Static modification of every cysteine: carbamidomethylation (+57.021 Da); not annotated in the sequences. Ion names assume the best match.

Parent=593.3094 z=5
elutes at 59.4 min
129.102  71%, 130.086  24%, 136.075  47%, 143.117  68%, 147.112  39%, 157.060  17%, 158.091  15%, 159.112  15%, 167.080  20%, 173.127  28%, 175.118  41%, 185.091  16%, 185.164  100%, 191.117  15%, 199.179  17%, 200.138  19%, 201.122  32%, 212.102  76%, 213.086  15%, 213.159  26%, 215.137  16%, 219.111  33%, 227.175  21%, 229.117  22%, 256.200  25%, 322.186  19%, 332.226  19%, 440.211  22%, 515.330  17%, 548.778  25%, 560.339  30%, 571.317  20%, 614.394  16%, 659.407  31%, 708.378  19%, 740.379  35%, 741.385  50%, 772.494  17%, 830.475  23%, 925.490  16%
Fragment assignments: 129.102 = y1-H2O; 130.086 = y1-NH3; 147.112 = y1; 185.164 = a2; 213.159 = b2; 440.211 = int PNLD; 548.778 = y10^2; 571.317 = y5; 708.378 = y6
Match: VIPNLDVFRPADAEETVAAM[+15.9949]VHSVTHK [tentative, 60%]
Observed mass: 2961.511 Da

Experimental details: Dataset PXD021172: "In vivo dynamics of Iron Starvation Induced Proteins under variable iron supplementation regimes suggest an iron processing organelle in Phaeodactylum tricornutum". Source organism: Phaeodactylum tricornutum. Sample details: material: cells. The proteins were cleaved with trypsin. Note that the instrument was Q Exactive Plus.